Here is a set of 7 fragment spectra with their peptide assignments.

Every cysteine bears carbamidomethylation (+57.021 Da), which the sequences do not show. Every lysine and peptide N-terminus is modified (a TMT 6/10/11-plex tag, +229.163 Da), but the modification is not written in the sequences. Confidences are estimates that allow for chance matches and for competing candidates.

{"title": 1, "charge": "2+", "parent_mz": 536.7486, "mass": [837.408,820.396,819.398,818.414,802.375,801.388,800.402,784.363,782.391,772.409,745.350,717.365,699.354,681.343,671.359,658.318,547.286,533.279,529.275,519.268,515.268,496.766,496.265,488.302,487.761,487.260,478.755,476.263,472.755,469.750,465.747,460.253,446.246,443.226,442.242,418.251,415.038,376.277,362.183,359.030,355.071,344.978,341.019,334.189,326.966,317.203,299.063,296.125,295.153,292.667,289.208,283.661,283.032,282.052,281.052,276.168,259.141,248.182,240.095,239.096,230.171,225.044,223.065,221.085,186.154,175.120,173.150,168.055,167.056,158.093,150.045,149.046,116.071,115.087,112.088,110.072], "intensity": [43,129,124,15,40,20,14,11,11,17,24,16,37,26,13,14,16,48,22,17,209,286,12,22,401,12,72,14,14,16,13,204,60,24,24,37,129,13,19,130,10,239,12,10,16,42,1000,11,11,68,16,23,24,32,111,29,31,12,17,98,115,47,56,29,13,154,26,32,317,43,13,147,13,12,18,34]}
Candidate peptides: {"SES[+79.9663]PSTR": "98%"}
Modifications: phosphorylation on S3
Theoretical neutral mass: 1071.4801 Da
Share of listed intensity explained: 28%
Ions assigned: 112.088 -> imm(R-NH3); 158.093 -> y(1)-NH3; 175.120 -> y(1); 230.171 -> intact tag; 259.141 -> y(2)-NH3; 276.168 -> y(2); 289.208 -> a(1); 317.203 -> b(1); 418.251 -> a(2); 442.242 -> y(4)-H2O; 443.226 -> y(4)-NH3; 446.246 -> b(2); 460.253 -> y(4); 487.761 -> p-H3PO4^2; 515.268 -> b(3)-H3PO4; 529.275 -> y(5)-H3PO4; 658.318 -> y(6)-H3PO4; 699.354 -> b(5)-H3PO4; 800.402 -> b(6)-H3PO4

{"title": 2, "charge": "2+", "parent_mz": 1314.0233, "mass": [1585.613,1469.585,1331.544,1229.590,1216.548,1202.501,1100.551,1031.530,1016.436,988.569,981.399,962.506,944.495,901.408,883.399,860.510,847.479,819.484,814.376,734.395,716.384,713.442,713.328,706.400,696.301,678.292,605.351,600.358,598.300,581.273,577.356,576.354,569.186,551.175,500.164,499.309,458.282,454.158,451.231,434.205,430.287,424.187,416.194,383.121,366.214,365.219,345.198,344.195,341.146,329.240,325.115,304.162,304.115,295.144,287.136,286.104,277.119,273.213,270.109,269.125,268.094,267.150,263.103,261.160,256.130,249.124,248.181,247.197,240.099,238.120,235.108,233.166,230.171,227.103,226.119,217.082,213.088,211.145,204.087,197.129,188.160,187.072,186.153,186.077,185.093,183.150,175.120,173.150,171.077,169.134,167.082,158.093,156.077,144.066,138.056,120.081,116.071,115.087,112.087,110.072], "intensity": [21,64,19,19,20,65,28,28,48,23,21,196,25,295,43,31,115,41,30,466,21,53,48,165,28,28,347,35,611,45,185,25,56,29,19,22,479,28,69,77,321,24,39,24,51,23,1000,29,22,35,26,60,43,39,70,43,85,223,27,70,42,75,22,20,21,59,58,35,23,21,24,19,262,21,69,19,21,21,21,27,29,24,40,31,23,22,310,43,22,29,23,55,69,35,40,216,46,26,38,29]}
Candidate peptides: {"DLFELDS[+79.9663]S[+79.9663]EGEDSTDFFER": "99%"}
Modifications: phosphorylation on S7 and phosphorylation on S8
Theoretical neutral mass: 2626.0240 Da
Share of listed intensity explained: 76%
Protein: Nucleolar complex protein 2 homolog (Noc2l, Q9WV70)
Taxon: Mus musculus
Ions assigned: 112.087 -> imm(R-NH3); 120.081 -> imm(F); 158.093 -> y(1)-NH3; 175.120 -> y(1); 187.072 -> int(EG); 217.082 -> int(TD); 230.171 -> intact tag; 233.166 -> int(LF-CO); 235.108 -> int(DF-CO); 249.124 -> int(FE-CO); 261.160 -> int(LF); 263.103 -> int(DF); 267.150 -> int(FF-CO); 277.119 -> int(FE); 286.104 -> int(DST-H2O); 287.136 -> y(2)-NH3; 295.144 -> int(FF); 304.115 -> int(DST); 304.162 -> y(2); 345.198 -> b(1); 424.187 -> int(FFE); 430.287 -> a(2); 434.205 -> y(3)-NH3; 451.231 -> y(3); 458.282 -> b(2); 577.356 -> a(3); 581.273 -> y(4)-NH3; 598.300 -> y(4); 605.351 -> b(3); 696.301 -> y(5)-NH3; 706.400 -> a(4); 713.328 -> y(5); 716.384 -> b(4)-H2O; 734.395 -> b(4); 814.376 -> y(6); 819.484 -> a(5); 847.479 -> b(5); 883.399 -> y(7)-H2O; 901.408 -> y(7); 944.495 -> b(6)-H2O; 962.506 -> b(6); 1016.436 -> y(8); 1031.530 -> b(7)-H3PO4; 1202.501 -> y(10); 1331.544 -> y(11)

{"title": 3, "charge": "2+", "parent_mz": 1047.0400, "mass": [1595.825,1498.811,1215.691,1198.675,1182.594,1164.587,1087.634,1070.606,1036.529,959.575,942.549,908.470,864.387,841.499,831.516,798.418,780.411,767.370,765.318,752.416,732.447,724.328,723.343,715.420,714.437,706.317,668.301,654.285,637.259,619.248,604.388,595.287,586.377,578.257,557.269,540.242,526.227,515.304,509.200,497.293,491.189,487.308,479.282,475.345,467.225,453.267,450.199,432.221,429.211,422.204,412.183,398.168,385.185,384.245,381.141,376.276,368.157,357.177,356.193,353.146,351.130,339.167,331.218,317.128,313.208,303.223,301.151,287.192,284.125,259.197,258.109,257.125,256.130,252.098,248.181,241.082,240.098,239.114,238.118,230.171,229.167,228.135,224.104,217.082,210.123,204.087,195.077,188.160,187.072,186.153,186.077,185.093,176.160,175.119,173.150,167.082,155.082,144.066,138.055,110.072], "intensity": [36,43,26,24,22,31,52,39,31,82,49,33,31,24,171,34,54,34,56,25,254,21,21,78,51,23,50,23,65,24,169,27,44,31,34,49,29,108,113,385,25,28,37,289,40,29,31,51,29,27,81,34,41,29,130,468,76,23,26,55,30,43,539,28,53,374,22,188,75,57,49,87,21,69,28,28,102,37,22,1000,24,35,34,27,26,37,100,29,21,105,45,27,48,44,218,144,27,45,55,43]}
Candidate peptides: {"TPS[+79.9663]PGEQQQVQEVK": "98%"}
Modifications: phosphorylation on S3
Theoretical neutral mass: 2092.0607 Da
Share of listed intensity explained: 62%
Protein: Small membrane A-kinase anchor protein (Q9CPS8)
Taxon: Mus musculus
Ions assigned: 155.082 -> int(PG); 187.072 -> int(GE); 228.135 -> int(QV); 230.171 -> intact tag; 240.098 -> int(EQ-H2O); 257.125 -> int(QQ); 258.109 -> int(EQ); 284.125 -> int(PGE); 303.223 -> a(1); 331.218 -> b(1); 339.167 -> int(VQE-H2O); 356.193 -> int(QQV); 357.177 -> int(VQE); 376.276 -> y(1); 385.185 -> int(QQQ); 412.183 -> int(PGEQ); 475.345 -> y(2); 497.293 -> b(3)-H3PO4; 540.242 -> int(PGEQQ); 586.377 -> y(3)-H2O; 604.388 -> y(3); 668.301 -> int(PGEQQQ); 714.437 -> y(4)-H2O; 715.420 -> y(4)-NH3; 732.447 -> y(4); 780.411 -> b(6)-H3PO4; 831.516 -> y(5); 908.470 -> b(7)-H3PO4; 942.549 -> y(6)-NH3; 959.575 -> y(6); 1036.529 -> b(8)-H3PO4; 1070.606 -> y(7)-NH3; 1087.634 -> y(7); 1164.587 -> b(9)-H3PO4; 1198.675 -> y(8)-NH3; 1215.691 -> y(8); 1498.811 -> y(11)

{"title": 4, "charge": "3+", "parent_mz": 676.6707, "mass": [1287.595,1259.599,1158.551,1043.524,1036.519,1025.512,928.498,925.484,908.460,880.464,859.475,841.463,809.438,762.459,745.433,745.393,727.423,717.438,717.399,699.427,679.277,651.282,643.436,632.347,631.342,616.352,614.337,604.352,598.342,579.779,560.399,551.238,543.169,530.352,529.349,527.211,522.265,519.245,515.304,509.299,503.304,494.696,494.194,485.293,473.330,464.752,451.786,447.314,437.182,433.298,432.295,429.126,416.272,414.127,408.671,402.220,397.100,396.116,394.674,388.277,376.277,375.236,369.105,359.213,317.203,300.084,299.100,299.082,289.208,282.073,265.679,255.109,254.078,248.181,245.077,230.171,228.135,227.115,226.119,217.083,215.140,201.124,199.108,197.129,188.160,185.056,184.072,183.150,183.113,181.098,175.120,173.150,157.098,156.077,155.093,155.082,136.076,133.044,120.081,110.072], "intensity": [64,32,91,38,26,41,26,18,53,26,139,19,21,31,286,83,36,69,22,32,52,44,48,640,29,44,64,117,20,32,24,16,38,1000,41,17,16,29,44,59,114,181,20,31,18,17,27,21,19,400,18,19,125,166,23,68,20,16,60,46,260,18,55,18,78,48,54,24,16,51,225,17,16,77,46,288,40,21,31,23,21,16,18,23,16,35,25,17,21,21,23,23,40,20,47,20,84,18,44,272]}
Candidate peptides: {"SVSEINS[+79.9663]DDELPGK": "99%"}
Modifications: phosphorylation on S7
Theoretical neutral mass: 2026.9866 Da
Share of listed intensity explained: 61%
Protein: TATA element modulatory factor (Tmf1, B9EKI3)
Taxon: Mus musculus
Ions assigned: 155.082 -> int(PG); 217.083 -> int(SE); 228.135 -> int(IN); 230.171 -> intact tag; 245.077 -> int(DE); 265.679 -> y(3)^2; 289.208 -> a(1); 317.203 -> b(1); 376.277 -> y(1); 388.277 -> a(2); 416.272 -> b(2); 433.298 -> y(2); 485.293 -> b(3)-H2O; 503.304 -> b(3); 530.352 -> y(3); 604.352 -> a(4); 614.337 -> b(4)-H2O; 632.347 -> b(4); 643.436 -> y(4); 717.438 -> a(5); 727.423 -> b(5)-H2O; 745.433 -> b(5); 841.463 -> b(6)-H2O; 859.475 -> b(6); 928.498 -> b(7)-H3PO4; 1043.524 -> b(8)-H3PO4; 1158.551 -> b(9)-H3PO4; 1287.595 -> b(10)-H3PO4

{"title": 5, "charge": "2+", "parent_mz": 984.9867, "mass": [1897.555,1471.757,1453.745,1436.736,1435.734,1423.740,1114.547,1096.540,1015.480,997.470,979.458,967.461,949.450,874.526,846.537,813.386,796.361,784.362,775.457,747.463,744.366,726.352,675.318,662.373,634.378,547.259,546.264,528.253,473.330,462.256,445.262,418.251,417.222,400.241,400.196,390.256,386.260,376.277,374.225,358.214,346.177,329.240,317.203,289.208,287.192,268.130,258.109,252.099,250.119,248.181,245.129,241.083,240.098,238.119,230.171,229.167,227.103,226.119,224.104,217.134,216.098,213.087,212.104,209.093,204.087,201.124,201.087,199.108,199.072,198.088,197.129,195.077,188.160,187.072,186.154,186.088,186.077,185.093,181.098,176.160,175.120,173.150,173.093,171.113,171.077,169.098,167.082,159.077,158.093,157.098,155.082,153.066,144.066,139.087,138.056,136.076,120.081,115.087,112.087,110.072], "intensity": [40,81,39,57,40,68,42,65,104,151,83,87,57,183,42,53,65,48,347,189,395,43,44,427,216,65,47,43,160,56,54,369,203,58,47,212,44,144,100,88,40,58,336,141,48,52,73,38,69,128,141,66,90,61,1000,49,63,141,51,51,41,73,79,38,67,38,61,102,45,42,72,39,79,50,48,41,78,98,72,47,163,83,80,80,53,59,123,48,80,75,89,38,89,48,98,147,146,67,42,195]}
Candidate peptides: {"STPFIVPSS[+79.9663]PTEQGGR": "95%"}
Modifications: phosphorylation on S9
Theoretical neutral mass: 1967.9557 Da
Share of listed intensity explained: 50%
Protein: TP53-binding protein 1 (Tp53bp1, P70399)
Taxon: Mus musculus
Ions assigned: 112.087 -> imm(R-NH3); 120.081 -> imm(F); 158.093 -> y(1)-NH3; 175.120 -> y(1); 230.171 -> intact tag; 289.208 -> a(1); 317.203 -> b(1); 346.177 -> int(TPF); 358.214 -> int(PFI); 390.256 -> a(2); 400.196 -> y(4)-NH3; 400.241 -> b(2)-H2O; 417.222 -> y(4); 418.251 -> b(2); 528.253 -> y(5)-H2O; 546.264 -> y(5); 634.378 -> a(4); 662.373 -> b(4); 726.352 -> y(7)-H2O; 744.366 -> y(7); 747.463 -> a(5); 775.457 -> b(5); 813.386 -> y(8)-H3PO4; 846.537 -> a(6); 874.526 -> b(6); 997.470 -> y(10)-H3PO4; 1096.540 -> y(11)-H3PO4; 1453.745 -> y(14)-H3PO4

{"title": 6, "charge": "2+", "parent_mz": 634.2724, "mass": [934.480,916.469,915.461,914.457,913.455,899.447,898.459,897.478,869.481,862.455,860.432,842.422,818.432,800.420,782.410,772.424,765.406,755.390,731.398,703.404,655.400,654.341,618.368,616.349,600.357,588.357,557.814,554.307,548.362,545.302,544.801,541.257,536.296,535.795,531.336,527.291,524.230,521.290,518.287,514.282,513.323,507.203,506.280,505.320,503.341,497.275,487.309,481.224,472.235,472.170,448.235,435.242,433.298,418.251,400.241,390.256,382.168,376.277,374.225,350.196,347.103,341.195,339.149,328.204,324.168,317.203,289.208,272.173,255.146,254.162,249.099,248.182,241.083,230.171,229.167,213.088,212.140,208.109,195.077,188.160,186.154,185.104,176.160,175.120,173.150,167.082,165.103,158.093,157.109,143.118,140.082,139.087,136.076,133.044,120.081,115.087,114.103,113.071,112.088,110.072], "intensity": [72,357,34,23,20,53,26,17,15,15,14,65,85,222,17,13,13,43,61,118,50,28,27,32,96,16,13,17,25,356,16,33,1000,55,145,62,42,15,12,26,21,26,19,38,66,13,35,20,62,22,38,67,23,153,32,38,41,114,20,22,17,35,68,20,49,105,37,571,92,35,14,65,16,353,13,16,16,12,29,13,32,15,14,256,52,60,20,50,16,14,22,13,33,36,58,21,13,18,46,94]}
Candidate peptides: {"STLS[+79.9663]MS[+79.9663]PR": "99%"}
Modifications: phosphorylation on S4 and phosphorylation on S6
Theoretical neutral mass: 1266.5283 Da
Share of listed intensity explained: 34%
Protein: Protein phosphatase 1 regulatory subunit 1A (Ppp1r1a, Q9ERT9)
Taxon: Mus musculus
Ions assigned: 112.088 -> imm(R-NH3); 157.109 -> y(1)-H2O; 158.093 -> y(1)-NH3; 175.120 -> y(1); 230.171 -> intact tag; 254.162 -> y(2)-H2O; 255.146 -> y(2)-NH3; 272.173 -> y(2); 289.208 -> a(1); 317.203 -> b(1); 341.195 -> y(3)-H3PO4; 390.256 -> a(2); 400.241 -> b(2)-H2O; 418.251 -> b(2); 472.235 -> y(4)-H3PO4; 503.341 -> a(3); 513.323 -> b(3)-H2O; 531.336 -> b(3); 600.357 -> b(4)-H3PO4; 731.398 -> b(5)-H3PO4

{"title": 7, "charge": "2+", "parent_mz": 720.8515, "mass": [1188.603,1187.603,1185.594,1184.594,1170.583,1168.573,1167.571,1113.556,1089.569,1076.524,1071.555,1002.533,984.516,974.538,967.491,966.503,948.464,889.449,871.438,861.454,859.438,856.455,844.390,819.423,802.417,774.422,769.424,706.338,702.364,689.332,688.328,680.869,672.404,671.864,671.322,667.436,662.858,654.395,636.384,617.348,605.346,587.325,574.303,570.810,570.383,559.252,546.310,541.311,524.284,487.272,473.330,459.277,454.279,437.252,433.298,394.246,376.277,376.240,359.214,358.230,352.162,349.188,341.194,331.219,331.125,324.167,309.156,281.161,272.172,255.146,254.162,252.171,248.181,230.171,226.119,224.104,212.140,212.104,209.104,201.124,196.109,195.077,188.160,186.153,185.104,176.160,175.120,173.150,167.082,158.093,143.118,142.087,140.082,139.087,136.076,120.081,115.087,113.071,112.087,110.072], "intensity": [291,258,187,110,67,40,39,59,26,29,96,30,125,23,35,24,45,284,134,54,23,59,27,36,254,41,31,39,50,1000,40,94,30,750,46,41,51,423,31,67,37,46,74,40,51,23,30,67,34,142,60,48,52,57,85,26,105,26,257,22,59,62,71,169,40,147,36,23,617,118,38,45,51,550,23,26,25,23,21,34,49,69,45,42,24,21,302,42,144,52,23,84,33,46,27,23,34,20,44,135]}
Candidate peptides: {"EQSDISIS[+79.9663]PR": "99%"}
Modifications: phosphorylation on S8
Theoretical neutral mass: 1439.6860 Da
Share of listed intensity explained: 62%
Ions assigned: 112.087 -> imm(R-NH3); 158.093 -> y(1)-NH3; 175.120 -> y(1); 201.124 -> int(IS); 230.171 -> intact tag; 254.162 -> y(2)-H2O; 255.146 -> y(2)-NH3; 272.172 -> y(2); 331.125 -> int(QSD); 331.219 -> a(1); 341.194 -> y(3)-H3PO4; 359.214 -> b(1); 454.279 -> y(4)-H3PO4; 459.277 -> a(2); 487.272 -> b(2); 541.311 -> y(5)-H3PO4; 546.310 -> a(3); 574.303 -> b(3); 654.395 -> y(6)-H3PO4; 671.322 -> b(4)-H2O; 671.864 -> p-H3PO4^2; 689.332 -> b(4); 769.424 -> y(7)-H3PO4; 774.422 -> a(5); 802.417 -> b(5); 856.455 -> y(8)-H3PO4; 861.454 -> a(6); 871.438 -> b(6)-H2O; 889.449 -> b(6); 974.538 -> a(7); 984.516 -> b(7)-H2O; 1002.533 -> b(7); 1071.555 -> b(8)-H3PO4

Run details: Species sampled: Mus musculus. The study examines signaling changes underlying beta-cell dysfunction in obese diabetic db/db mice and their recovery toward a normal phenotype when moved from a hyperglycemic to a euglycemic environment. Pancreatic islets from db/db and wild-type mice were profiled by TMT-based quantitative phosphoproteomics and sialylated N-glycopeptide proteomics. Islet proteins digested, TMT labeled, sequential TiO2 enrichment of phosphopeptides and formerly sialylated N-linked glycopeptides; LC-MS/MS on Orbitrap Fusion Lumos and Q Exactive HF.